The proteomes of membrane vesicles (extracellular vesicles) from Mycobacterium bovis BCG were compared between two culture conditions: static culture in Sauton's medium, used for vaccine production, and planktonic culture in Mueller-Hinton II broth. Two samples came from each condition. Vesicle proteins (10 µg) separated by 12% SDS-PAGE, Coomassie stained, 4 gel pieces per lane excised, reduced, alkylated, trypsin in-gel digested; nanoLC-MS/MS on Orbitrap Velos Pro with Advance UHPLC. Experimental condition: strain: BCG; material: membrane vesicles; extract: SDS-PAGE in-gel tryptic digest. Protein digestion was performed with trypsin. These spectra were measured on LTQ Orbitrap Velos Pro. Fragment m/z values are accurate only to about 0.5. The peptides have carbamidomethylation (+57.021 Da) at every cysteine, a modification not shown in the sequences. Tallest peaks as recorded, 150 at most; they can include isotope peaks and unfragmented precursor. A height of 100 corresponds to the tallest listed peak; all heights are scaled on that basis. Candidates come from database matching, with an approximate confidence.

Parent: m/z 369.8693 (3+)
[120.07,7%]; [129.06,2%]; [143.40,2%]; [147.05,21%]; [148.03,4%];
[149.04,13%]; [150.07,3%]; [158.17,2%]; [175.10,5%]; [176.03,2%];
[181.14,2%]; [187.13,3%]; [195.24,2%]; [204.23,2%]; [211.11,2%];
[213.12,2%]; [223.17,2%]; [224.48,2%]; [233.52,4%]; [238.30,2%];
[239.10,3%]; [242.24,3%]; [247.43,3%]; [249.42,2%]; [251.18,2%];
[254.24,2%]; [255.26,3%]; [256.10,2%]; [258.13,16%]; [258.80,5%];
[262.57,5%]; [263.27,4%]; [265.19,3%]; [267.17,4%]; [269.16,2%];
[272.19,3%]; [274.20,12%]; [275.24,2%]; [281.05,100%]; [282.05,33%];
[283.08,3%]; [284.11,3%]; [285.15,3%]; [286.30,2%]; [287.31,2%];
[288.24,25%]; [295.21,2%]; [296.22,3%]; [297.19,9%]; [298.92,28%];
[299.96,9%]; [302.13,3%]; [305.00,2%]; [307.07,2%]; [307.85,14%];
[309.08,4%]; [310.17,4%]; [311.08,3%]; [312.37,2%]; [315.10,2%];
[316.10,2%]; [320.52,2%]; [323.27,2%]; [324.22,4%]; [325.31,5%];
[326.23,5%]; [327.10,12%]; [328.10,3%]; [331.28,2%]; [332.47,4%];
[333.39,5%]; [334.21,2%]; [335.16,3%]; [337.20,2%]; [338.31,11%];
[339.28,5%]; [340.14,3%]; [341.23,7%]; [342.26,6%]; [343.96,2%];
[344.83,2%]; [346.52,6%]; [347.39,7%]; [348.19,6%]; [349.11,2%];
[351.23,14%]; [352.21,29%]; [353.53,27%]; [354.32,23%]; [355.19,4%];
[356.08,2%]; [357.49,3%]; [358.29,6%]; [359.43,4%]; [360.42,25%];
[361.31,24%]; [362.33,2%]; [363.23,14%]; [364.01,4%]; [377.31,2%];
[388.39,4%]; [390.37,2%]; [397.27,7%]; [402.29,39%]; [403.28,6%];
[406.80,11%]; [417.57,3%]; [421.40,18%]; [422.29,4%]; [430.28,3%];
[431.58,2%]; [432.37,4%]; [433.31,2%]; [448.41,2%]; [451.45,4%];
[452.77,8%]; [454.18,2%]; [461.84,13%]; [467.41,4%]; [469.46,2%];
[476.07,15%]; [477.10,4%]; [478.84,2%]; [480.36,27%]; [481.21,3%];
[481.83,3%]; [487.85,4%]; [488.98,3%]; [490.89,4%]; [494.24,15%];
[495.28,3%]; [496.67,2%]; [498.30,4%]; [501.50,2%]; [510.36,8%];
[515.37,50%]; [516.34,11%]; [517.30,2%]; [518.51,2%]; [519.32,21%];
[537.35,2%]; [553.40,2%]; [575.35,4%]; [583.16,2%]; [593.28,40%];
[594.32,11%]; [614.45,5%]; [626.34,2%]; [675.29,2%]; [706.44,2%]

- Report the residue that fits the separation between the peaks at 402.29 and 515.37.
  For a gap of 113.08, the match is leucine or isoleucine (L/I), with residue mass 113.08.

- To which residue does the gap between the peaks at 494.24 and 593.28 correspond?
  The two peaks differ by 99.04; this matches valine (V), residue mass 99.07.

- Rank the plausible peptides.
  HGDPSVLQVR (very high)

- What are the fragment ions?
  * 175.10 = y1
* 274.20 = y2
* 402.29 = y3
* 515.37 = y4
* 614.45 = y5
* 307.85 = y5^2
* 351.23 = y6^2
* 310.17 = b3
* 494.24 = b5
* 593.28 = b6
* 297.19 = b6^2
* 288.24 = b6-H2O^2
* 403.28 = y3 M+1
* 495.28 = b5 M+1
* 516.34 = y4 M+1
* 594.32 = b6 M+1

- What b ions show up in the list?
  b3, b5 and b6.

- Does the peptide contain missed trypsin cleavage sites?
  The peptide contains none.

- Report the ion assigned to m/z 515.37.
  Peak at m/z 515.37, assigned y4: the last 4 residues (LQVR), charge 1+.